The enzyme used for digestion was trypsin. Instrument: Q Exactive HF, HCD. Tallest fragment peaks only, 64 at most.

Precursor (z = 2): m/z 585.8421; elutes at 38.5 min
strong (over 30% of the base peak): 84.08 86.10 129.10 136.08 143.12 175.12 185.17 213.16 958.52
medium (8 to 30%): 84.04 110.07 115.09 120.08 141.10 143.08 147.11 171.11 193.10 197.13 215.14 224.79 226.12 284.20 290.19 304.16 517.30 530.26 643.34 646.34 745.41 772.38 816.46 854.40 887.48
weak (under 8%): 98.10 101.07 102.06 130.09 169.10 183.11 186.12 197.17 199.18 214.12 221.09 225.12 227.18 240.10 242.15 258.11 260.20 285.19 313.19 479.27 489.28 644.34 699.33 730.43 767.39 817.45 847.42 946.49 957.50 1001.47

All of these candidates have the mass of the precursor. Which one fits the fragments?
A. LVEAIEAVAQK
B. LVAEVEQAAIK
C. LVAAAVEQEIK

Pick C, LVAAAVEQEIK.

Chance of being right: 0.99
Ions assigned:
y1 147.11
y2 260.20
y4 517.30
y5 646.34
y6 745.41
y8 887.48
y9 958.52
b2 213.16
b3 284.20
y1-18 129.10
y1-17 130.09
a2 185.17
int AAA 214.12
int VAA 242.15
int VAAA 313.19
immonium E-18 84.04
immonium K-17 84.08
immonium L/I 86.10
immonium Q 101.07
immonium E 102.06